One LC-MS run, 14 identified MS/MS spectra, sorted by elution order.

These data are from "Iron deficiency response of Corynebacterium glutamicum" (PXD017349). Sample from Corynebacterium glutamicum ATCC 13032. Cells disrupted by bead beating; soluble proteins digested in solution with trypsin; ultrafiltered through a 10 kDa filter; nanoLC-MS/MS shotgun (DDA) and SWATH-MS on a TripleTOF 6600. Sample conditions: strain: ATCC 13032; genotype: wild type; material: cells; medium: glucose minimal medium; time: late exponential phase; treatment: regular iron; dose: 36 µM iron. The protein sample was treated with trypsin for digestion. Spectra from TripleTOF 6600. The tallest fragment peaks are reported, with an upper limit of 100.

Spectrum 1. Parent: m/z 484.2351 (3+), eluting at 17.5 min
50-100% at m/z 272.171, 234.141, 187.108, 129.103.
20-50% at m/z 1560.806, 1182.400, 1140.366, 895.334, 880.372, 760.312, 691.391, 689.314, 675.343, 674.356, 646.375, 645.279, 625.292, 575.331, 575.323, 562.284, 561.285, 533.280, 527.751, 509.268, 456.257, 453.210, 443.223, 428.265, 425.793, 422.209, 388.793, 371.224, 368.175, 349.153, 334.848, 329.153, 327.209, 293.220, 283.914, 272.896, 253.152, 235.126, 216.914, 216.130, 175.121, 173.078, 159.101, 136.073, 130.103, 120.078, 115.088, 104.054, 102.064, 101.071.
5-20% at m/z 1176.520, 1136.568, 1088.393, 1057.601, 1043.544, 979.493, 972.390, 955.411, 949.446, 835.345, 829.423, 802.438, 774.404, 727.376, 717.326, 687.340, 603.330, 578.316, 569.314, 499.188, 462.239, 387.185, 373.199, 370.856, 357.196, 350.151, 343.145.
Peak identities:
| m/z | ion |
|---|---|
| 234.141 | y2 +SK |
| 327.209 | b3 +LGR |
| 456.257 | b4 +E |
| 603.330 | b5 +F |
| 674.356 | b6 +A |
| 216.130 | y2-H2O |
| 760.312 | y7-NH3 |
| 575.323 | a5 |
| 101.071 | imm(Q) |
| 120.078 | imm(F) |
Putative peptide: LGREFAQNADDSK (confidence 90%)

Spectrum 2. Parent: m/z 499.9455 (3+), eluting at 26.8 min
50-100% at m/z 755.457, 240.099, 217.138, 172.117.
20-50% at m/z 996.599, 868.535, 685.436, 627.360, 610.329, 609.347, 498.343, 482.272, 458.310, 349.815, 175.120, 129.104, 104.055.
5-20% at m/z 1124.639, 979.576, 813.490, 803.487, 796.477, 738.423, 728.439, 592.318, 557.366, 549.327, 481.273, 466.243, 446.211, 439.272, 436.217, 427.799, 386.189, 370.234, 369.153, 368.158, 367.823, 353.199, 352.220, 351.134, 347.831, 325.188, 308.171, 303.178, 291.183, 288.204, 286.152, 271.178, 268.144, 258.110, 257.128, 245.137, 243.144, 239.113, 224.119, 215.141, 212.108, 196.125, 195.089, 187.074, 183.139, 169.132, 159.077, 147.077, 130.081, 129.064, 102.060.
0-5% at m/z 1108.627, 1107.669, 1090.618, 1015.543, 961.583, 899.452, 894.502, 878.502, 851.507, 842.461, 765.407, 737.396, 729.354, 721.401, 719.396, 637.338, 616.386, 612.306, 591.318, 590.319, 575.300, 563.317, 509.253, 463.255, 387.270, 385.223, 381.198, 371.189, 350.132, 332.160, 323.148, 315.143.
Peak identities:
| m/z | ion |
|---|---|
| 175.120 | y1 +R |
| 303.178 | y2 +Q |
| 627.360 | y5 +QPV |
| 755.457 | y6 +K |
| 868.535 | y7 +L |
| 996.599 | y8 +Q |
| 1124.639 | y9 +Q |
| 245.137 | b2 +MI |
| 286.152 | y2-NH3 |
| 385.223 | y3-NH3 |
| 482.272 | y4-NH3 |
| 610.329 | y5-NH3 |
| 738.423 | y6-NH3 |
| 851.507 | y7-NH3 |
| 979.576 | y8-NH3 |
| 217.138 | a2 |
| 325.188 | int(QPV) |
| 104.055 | imm(M) |
Putative peptide: MIEQQLKQPVQR (confidence 99%)

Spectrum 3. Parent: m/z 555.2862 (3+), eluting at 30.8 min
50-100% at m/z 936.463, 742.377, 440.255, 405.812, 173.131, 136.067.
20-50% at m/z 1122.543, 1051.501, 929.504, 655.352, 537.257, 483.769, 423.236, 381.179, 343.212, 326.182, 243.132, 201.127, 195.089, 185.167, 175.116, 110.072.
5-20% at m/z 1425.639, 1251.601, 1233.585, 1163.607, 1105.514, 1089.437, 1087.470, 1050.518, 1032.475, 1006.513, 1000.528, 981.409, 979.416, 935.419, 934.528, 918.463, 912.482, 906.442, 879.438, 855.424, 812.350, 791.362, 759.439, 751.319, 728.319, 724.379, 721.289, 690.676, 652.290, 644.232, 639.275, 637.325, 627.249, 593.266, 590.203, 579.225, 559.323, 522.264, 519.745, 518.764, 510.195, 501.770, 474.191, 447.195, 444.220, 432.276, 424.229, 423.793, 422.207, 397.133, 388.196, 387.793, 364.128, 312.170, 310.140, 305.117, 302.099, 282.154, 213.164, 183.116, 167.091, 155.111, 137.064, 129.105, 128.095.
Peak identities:
| m/z | ion |
|---|---|
| 175.116 | y1 +R |
| 343.212 | y3 +PA |
| 440.255 | y4 +P |
| 655.352 | y6 +TN |
| 742.377 | y7 +S |
| 879.438 | y8 +H |
| 936.463 | y9 +G |
| 1051.501 | y10 +D |
| 1122.543 | y11 +A |
| 522.264 | y15+++ |
| 326.182 | y3-NH3 |
| 423.236 | y4-NH3 |
| 724.379 | y7-H2O |
| 918.463 | y9-H2O |
| 1105.514 | y11-NH3 |
| 185.167 | a2 |
| 110.072 | imm(H) |
Putative peptide: VLSIEADGHSTNPPAR (confidence 99%)

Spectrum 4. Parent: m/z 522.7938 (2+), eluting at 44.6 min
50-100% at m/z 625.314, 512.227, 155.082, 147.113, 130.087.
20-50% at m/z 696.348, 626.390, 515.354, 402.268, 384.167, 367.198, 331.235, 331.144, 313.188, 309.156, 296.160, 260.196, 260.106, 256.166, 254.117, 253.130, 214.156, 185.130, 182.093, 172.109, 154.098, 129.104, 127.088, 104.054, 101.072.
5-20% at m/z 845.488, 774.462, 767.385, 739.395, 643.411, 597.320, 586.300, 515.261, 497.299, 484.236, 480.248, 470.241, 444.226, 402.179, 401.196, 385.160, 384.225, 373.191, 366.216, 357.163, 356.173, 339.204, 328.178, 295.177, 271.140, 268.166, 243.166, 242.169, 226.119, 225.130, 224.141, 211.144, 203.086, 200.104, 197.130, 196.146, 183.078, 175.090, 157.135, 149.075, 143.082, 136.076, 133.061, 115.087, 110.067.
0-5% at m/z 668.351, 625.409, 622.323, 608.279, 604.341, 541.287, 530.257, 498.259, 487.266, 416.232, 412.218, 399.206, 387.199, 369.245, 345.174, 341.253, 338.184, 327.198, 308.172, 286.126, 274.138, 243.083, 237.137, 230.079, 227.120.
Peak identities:
| m/z | ion |
|---|---|
| 147.113 | y1 +K |
| 260.196 | y2 +L |
| 331.235 | y3 +A |
| 402.268 | y4 +A |
| 515.354 | y5 +I |
| 643.411 | y6 +Q |
| 774.462 | y7 +M |
| 845.488 | y8 +A |
| 200.104 | b2 +QA |
| 271.140 | b3 +A |
| 402.179 | b4 +M |
| 130.087 | y1-NH3 |
| 243.166 | y2-NH3 |
| 626.390 | y6-NH3 |
| 182.093 | b2-H2O |
| 183.078 | b2-NH3 |
| 253.130 | b3-H2O |
| 254.117 | b3-NH3 |
| 384.167 | b4-H2O |
| 385.160 | b4-NH3 |
| 512.227 | b5-H2O |
| 625.314 | b6-H2O |
| 696.348 | b7-H2O |
| 767.385 | b8-H2O |
| 101.072 | a1 |
| 172.109 | a2 |
| 115.087 | int(AA-CO) |
| 143.082 | int(AA) |
| 175.090 | int(AM-CO) |
| 203.086 | int(AM) |
| 256.166 | int(IAA) |
| 260.106 | int(MQ) |
| 313.188 | int(QIA) |
| 331.144 | int(AMQ) |
| 373.191 | int(MQI) |
| 384.225 | int(QIAA) |
| 444.226 | int(AMQI) |
| 104.054 | imm(M) |
Putative peptide: QAAMQIAALK (confidence 99%)

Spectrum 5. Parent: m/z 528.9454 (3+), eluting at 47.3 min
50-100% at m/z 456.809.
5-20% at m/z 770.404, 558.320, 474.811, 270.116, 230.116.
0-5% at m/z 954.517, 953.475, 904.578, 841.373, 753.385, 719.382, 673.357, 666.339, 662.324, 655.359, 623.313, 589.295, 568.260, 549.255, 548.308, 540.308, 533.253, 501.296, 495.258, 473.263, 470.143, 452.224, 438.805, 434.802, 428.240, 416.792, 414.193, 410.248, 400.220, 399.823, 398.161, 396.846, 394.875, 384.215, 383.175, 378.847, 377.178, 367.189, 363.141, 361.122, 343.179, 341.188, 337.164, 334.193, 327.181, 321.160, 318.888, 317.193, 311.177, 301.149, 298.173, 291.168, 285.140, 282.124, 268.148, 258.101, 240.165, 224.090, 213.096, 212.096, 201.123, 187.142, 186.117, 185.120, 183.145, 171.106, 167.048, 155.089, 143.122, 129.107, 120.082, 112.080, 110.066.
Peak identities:
| m/z | ion |
|---|---|
| 291.168 | y3 +SGK |
| 501.296 | y5 +PL |
| 558.320 | y6 +G |
| 673.357 | y7 +D |
| 770.404 | y8 +P |
| 230.116 | b2 +TQ |
| 301.149 | b3 +A |
| 400.220 | b4 +V |
| 540.308 | y6-H2O |
| 753.385 | y8-NH3 |
Putative peptide: TQAVTSNIPDGPLSGK (confidence 90%)

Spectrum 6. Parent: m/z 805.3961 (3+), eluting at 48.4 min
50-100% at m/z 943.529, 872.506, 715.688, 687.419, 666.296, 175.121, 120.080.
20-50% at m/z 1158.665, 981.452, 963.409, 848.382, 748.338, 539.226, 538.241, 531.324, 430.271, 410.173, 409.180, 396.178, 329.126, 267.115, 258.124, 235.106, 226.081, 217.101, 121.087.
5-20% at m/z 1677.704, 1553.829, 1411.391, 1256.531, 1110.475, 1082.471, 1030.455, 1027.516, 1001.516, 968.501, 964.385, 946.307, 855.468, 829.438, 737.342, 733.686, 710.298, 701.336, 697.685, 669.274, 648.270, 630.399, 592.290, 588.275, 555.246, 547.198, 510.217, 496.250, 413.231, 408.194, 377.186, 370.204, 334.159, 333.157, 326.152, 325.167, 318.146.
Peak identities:
| m/z | ion |
|---|---|
| 175.121 | y1 +R |
| 430.271 | y4 +GVV |
| 531.324 | y5 +T |
| 630.399 | y6 +V |
| 687.419 | y7 +G |
| 872.506 | y9 +GQ |
| 943.529 | y10 +A |
| 409.180 | b4 |
| 666.296 | b6 +EQ |
| 1256.531 | b11 |
| 855.468 | y9-NH3 |
| 648.270 | b6-H2O |
| 748.338 | b7-NH3 |
| 848.382 | b8-H2O |
| 963.409 | b9-H2O |
| 964.385 | b9-NH3 |
| 1110.475 | b10-H2O |
| 120.080 | imm(F) |
Putative peptide: AAEHEQVTDFQNTAGQGVTGVVR (confidence 90%)

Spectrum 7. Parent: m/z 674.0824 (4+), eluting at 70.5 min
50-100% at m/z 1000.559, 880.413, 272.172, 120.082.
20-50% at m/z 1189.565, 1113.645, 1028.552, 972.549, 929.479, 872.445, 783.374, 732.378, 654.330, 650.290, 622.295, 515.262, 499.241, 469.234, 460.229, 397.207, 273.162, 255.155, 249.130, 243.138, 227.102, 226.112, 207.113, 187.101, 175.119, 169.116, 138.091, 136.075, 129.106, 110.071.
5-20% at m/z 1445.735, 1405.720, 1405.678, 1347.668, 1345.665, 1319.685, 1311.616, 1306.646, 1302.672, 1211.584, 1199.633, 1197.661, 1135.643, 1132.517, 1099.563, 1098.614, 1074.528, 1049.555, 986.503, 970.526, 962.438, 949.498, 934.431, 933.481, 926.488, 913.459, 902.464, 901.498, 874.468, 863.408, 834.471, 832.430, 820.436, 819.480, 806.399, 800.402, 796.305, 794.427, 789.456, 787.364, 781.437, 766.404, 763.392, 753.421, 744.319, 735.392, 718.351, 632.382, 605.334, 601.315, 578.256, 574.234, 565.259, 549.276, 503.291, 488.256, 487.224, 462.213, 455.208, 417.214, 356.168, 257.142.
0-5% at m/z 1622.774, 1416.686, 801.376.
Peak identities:
| m/z | ion |
|---|---|
| 175.119 | y1 +R |
| 272.172 | y2 +P |
| 933.481 | y7 |
| 1405.720 | y12 |
| 488.256 | y13+++ +G |
| 1132.517 | b10 |
| 1211.584 | b22++ |
| 654.330 | y5-NH3 |
| 1074.528 | y9-NH3 |
| 929.479 | y17-NH3++ |
| 120.082 | imm(F) |
| 136.075 | imm(Y) |
Putative peptide: INEGEFEVVDVGSLNGTYVNREPR (confidence 90%)

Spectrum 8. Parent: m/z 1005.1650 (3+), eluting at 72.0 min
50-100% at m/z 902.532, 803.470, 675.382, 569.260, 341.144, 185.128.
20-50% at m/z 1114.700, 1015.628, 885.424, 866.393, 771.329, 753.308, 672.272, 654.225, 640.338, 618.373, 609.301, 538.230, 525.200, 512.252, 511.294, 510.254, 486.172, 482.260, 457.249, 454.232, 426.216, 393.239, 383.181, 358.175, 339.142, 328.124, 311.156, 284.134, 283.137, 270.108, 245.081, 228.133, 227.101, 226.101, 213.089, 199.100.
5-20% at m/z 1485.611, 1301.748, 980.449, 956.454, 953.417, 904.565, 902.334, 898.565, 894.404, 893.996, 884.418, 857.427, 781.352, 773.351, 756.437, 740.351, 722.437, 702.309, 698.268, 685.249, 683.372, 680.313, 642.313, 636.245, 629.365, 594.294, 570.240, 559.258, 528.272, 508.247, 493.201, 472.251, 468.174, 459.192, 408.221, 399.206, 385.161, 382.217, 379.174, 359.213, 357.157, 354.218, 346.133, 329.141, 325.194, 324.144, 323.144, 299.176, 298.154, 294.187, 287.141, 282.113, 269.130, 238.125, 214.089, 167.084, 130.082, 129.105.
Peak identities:
| m/z | ion |
|---|---|
| 675.382 | y6 |
| 803.470 | y7 +K |
| 902.532 | y8 +V |
| 1015.628 | y9 +L |
| 1114.700 | y10 +V |
| 185.128 | b2 +IA |
| 299.176 | b3 +N |
| 508.247 | b5-NH3 |
Putative peptide: IANPENLDETMPDGSEGEVLVKGPQVFK (confidence 90%)

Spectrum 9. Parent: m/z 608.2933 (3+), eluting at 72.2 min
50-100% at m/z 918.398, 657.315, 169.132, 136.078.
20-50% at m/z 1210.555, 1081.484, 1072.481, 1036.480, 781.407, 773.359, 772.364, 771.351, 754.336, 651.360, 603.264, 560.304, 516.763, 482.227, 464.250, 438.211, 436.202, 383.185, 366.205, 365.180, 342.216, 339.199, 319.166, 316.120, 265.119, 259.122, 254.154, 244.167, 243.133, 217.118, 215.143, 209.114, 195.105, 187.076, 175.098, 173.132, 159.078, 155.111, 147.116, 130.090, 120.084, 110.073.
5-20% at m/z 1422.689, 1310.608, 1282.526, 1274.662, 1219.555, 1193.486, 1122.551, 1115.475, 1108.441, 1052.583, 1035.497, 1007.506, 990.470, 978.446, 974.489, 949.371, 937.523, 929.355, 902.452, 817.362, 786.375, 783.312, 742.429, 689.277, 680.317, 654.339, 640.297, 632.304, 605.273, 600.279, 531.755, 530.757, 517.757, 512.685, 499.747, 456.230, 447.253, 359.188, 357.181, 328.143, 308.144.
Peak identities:
| m/z | ion |
|---|---|
| 319.166 | y3 +GSR |
| 456.230 | y4 +H |
| 657.315 | y6 +NS |
| 771.351 | y7 +N |
| 1081.484 | y9 +YF |
| 1422.689 | y12 +VLE |
| 754.336 | y7-NH3 |
| 1193.486 | y10-NH3 |
| 383.185 | b4-H2O |
| 772.364 | b14-H2O++ |
| 159.078 | a2 |
| 110.073 | imm(H) |
| 136.078 | imm(Y) |
Putative peptide: EGLTVLEYFNNSHGSR (confidence 90%)

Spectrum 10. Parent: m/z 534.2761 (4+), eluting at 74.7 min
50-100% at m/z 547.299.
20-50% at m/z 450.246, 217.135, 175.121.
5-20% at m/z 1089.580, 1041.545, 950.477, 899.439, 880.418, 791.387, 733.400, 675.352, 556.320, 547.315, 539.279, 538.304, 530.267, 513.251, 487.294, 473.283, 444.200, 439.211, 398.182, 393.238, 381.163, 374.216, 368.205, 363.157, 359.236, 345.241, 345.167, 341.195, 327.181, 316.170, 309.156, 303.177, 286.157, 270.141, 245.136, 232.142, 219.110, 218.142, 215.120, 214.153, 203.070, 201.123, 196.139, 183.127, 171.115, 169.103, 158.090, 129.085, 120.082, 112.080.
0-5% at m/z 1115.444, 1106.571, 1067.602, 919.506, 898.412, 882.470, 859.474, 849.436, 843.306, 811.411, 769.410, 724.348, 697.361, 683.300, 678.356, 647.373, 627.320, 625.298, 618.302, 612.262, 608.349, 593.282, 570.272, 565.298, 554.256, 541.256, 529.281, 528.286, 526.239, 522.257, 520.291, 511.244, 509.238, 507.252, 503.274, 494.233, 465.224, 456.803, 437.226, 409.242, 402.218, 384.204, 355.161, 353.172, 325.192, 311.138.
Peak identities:
| m/z | ion |
|---|---|
| 175.121 | y1 +R |
| 232.142 | y2 +G |
| 303.177 | y3 +A |
| 450.246 | y4 +F |
| 547.299 | y5 +P |
| 733.400 | y7 +SV |
| 158.090 | y1-NH3 |
| 530.267 | y5-NH3 |
| 538.304 | b5-H2O |
| 539.279 | b5-NH3 |
| 214.153 | a2 |
| 120.082 | imm(F) |
Putative peptide: QLVNTASDSLSGLDSVPFAGR (confidence 90%)

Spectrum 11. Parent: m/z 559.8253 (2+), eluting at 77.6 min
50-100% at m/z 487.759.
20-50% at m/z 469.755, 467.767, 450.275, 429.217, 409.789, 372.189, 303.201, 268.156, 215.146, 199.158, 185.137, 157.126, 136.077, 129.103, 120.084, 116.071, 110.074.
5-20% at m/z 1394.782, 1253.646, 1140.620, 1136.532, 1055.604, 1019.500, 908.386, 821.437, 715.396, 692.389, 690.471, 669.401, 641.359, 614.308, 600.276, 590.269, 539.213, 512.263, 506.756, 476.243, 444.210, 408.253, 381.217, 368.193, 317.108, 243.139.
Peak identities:
| m/z | ion |
|---|---|
| 303.201 | y3 +GVK |
| 450.275 | y4 +F |
| 692.389 | y6 +EI |
| 821.437 | y7 +E |
| 467.767 | y8++ +I |
| 129.103 | y1-H2O |
| 120.084 | imm(F) |
Putative peptide: IAIEEIFGVK (confidence 90%)

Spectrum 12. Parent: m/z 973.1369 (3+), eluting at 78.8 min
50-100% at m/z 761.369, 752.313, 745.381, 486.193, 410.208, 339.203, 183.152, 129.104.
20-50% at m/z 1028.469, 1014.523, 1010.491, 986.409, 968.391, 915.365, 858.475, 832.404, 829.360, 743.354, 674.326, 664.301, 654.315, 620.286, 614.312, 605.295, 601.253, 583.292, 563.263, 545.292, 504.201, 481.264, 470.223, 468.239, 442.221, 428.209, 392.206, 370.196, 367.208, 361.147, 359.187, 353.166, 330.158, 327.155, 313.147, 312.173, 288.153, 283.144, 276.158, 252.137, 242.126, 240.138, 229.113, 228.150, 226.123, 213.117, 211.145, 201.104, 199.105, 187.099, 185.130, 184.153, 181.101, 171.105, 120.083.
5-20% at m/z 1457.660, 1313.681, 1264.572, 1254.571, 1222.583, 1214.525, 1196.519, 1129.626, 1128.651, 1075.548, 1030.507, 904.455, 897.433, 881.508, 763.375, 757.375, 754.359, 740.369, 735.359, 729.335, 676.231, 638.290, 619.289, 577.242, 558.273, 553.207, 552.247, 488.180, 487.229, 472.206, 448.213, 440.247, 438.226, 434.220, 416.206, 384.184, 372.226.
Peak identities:
| m/z | ion |
|---|---|
| 276.158 | y2 +KE |
| 563.263 | y5 +TGE |
| 761.369 | y7 +PT |
| 832.404 | y8 +A |
| 1075.548 | y11 +TAA |
| 1222.583 | y12 +F |
| 428.209 | b5 |
| 897.433 | b10 |
| 1028.469 | b11 +M |
| 743.354 | y7-H2O |
| 410.208 | b5-H2O |
| 120.083 | imm(F) |
Putative peptide: TGPATPIGSDMPMTPLQFTAAAPTTGEKE (confidence 90%)

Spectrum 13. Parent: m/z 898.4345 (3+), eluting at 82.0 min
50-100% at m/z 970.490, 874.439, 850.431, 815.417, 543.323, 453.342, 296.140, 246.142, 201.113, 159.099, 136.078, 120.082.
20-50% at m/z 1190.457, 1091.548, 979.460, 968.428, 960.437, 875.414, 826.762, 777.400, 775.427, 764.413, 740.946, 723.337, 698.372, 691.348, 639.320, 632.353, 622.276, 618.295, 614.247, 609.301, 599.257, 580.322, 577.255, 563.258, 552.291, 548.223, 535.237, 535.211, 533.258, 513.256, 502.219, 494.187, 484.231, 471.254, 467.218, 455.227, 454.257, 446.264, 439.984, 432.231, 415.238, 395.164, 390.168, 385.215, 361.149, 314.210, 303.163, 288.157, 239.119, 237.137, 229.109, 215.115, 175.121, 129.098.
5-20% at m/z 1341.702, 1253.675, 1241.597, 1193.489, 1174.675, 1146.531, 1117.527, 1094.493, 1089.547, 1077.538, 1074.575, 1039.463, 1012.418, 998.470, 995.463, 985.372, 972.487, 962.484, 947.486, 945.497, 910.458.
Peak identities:
| m/z | ion |
|---|---|
| 175.121 | y1 +R |
| 533.258 | y5 |
| 777.400 | y7 +ML |
| 874.439 | y8 +P |
| 1117.527 | y10 +EN |
| 314.210 | b3 +ILS |
| 215.115 | y2-NH3 |
| 970.490 | y9-H2O |
| 136.078 | imm(Y) |
Putative peptide: ILSVDSLPDSLADSYENPMLTEAGR (confidence 90%)

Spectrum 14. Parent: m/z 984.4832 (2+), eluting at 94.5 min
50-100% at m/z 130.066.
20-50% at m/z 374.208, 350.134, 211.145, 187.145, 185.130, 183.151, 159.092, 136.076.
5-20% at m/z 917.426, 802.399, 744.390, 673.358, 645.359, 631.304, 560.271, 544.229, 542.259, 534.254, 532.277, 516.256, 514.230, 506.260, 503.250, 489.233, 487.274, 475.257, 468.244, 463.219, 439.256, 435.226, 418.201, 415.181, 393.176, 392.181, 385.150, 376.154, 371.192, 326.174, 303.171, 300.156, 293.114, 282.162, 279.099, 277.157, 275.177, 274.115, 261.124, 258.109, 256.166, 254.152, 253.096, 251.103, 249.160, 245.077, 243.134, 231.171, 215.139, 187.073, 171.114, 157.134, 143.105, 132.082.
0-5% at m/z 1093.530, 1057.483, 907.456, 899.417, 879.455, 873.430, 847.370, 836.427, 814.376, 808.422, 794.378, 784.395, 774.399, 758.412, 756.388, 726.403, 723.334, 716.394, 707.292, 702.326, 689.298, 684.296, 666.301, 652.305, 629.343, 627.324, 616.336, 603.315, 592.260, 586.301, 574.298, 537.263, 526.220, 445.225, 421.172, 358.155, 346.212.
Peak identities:
| m/z | ion |
|---|---|
| 231.171 | y2 +IV |
| 185.130 | b2 +LA |
| 256.166 | b3 +A |
| 371.192 | b4 +D |
| 534.254 | b5 +Y |
| 631.304 | b6 +P |
| 744.390 | b7 +L |
| 907.456 | b8 +Y |
| 1093.530 | b10 +EG |
| 157.134 | a2 |
| 506.260 | a5 |
| 603.315 | a6 |
| 716.394 | a7 |
| 136.076 | imm(Y) |
| 159.092 | imm(W) |
Putative peptide: LAADYPLYEGLEDWTIV (confidence 99%)